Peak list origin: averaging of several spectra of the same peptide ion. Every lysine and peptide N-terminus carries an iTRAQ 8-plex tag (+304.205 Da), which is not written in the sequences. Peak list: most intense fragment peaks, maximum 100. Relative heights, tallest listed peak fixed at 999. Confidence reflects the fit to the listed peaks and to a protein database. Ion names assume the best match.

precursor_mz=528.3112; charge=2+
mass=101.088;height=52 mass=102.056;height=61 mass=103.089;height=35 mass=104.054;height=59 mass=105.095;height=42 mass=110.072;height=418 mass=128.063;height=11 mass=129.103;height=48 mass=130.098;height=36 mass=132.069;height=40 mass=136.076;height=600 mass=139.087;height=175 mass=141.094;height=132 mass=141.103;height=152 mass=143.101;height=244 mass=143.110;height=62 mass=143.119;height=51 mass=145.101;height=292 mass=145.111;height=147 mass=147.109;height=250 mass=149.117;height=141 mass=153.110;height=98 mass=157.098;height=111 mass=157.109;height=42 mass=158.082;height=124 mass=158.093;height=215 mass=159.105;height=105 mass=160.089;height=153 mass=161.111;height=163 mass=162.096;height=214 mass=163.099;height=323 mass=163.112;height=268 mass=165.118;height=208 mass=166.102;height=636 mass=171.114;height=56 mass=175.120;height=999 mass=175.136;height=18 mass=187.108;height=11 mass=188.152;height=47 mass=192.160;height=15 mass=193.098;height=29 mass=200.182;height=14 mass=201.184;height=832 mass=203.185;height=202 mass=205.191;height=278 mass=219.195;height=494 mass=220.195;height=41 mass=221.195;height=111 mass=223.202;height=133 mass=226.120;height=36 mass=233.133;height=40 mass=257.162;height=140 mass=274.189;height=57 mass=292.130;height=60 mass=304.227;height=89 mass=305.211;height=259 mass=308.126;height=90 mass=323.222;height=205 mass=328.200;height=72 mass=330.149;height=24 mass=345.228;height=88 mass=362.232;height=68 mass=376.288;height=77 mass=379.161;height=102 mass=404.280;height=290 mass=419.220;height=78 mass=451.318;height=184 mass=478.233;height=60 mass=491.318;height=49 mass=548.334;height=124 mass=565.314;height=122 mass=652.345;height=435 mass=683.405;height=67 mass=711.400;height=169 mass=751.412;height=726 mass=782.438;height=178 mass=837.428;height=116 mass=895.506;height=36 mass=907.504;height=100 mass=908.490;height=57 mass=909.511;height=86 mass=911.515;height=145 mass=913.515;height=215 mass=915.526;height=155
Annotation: 175.120 is y(1), 274.189 is y(2), 345.228 is y(3), 565.314 is y(5), 652.345 is y(6), 404.280 is b(1), 491.318 is b(2), 548.334 is b(3), 711.400 is b(4), 782.438 is b(5), 157.109 is y(1)-H2O, 158.093 is y(1)-NH3, 257.162 is y(2)-NH3, 328.200 is y(3)-NH3, 376.288 is a(1), 683.405 is a(4), 292.130 is internal GYA, 308.126 is internal SGY, 379.161 is internal SGYA, 136.076 is immonium Y, 305.211 is cleaved tag
Peptide call: VSGYAVR
How sure: 0.99
Mods: only the fixed ones
Chemical formula: C40[13C]7H78N13[15N]O13
Calculated monoisotopic mass: 1054.6078 Da
Share of listed intensity explained: 31%
Order not shown by the fragments: none

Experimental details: The sample originates from Escherichia coli. The data were collected using HCD fragmentation.